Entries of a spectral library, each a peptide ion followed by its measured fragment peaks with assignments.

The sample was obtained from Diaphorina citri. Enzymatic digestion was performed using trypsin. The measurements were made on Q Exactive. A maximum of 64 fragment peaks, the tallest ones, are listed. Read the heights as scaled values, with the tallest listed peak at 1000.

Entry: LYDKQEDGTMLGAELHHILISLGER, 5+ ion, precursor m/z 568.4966
217.136/88,226.120/85,230.129/218,
249.160/383 [a2],251.151/79 [int(LH)],258.124/221,
262.118/202,277.153/89 [b2],278.113/111,
282.912/84,320.132/97,326.148/95,
347.406/87,350.149/93,361.183/721 [y3],
406.403/102,439.258/95,474.270/286 [y4],
480.254/102,508.252/265,517.239/144,
561.300/1000 [y5],587.839/177 [y10 2+],616.254/149,
653.332/137,673.284/114,674.383/290 [y6],
723.302/282,724.305/284,744.426/123 [y13 2+],
756.318/172,758.393/235,759.352/187 [b6-H2O],
770.468/113,772.927/667 [y14 2+],787.467/190 [y7],
829.466/155 [y15 2+],830.474/159,872.478/171,
894.981/117 [y16 2+],908.337/297,928.297/146,
970.440/134,1032.458/140 [b9-H2O],1037.617/352 [y9],
2428.688/175,2436.645/181
ID confidence: 0.99

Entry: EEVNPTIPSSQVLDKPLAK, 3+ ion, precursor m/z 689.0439
147.112/131 [y1],171.112/209,175.120/112,
181.097/517,183.148/118,193.954/83,
195.076/177,199.107/338,203.131/98,
212.103/123,213.087/146,214.118/356,
217.136/91,218.150/206 [y2],226.155/104,
231.097/475 [a2],241.081/288 [b2-H2O],244.127/158,
244.165/421,245.086/90,259.091/788 [b2],
282.177/92,294.181/382 [int(PTI-H2O)],295.140/339 [int(NPT-H2O)],
312.156/166,312.191/146 [int(PTI)],313.152/224 [int(NPT)],
315.167/115 [int(SQV)],342.416/114,346.131/106,
358.157/127 [b3],400.182/319 [int(PSSQ)],408.102/114,
409.168/112,428.286/298 [y4],486.165/131,
532.315/156,556.379/436 [y5],584.537/111,
585.324/117,607.755/124,612.336/139 [int(PSSQVL)],
633.362/371 [y12-NH3 2+],641.870/526 [y12 2+],642.376/1000,
671.408/262 [y6],682.386/122,698.411/207 [y13 2+],
728.353/241,784.492/329 [y7],786.474/128,
797.463/155 [y15 2+],797.964/340,836.471/193,
855.464/187,1027.592/130,1109.379/154,
1265.715/183 [y12-NH3],1282.747/684,1283.734/917,
1643.074/146
ID confidence: 0.99

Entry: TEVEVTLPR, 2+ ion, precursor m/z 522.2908
74.061/212 [a1],74.113/62,84.045/83 [imm. E-H2O],
84.081/362,86.097/1000 [imm. L/I],101.071/142,
110.072/160,120.081/140,129.102/511,
130.086/82,136.076/407,140.070/107,
147.113/179,157.134/80,159.113/127,
168.065/134,175.119/199 [y1],183.113/108 [int(VT-H2O)],
185.165/171,185.855/80,187.106/89,
201.123/118 [int(VT)],203.102/796 [a2],213.160/85,
229.119/184 [int(EV)],231.097/892 [b2],255.145/139 [y2-NH3],
272.172/174 [y2],314.025/76,319.037/96,
325.558/90,330.166/99 [b3],351.265/68,
385.256/91 [y3],486.304/333 [y4],585.371/423 [y5],
714.418/543 [y6],813.477/590 [y7],830.429/92,
862.039/80
ID confidence: 0.99